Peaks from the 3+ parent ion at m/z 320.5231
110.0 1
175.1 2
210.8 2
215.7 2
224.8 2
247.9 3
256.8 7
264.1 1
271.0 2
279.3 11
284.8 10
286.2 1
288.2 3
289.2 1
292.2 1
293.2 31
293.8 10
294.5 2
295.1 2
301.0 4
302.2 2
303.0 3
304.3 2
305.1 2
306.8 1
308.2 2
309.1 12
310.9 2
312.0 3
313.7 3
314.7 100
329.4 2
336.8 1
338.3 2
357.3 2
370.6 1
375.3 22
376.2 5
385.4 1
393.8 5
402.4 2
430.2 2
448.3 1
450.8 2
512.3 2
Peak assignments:
ion	m/z
y1+	175.1
y2+	288.2
y3+	375.3
y6++	402.4
b4++	293.2
precursor-H2O+++	314.7
y3+ isotope	376.2
Interpretation: RKYHSIR (prob. 0.99)
Chemical formula: C42H70N16O10
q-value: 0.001
From protein: Protrudin (Zfyve27, Q3TXX3)
Species: Mus musculus
Residues whose order the peaks leave open: K2-H4

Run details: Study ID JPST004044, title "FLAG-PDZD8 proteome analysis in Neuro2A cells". The sample under study is from Mus musculus. Sample conditions: strain: Neuro2A; material: cells; extract: FLAG immunoprecipitate. Digest: trypsin. Measurements were performed with LTQ Orbitrap as the instrument. MS2 resolution: low (0.5 m/z tolerance).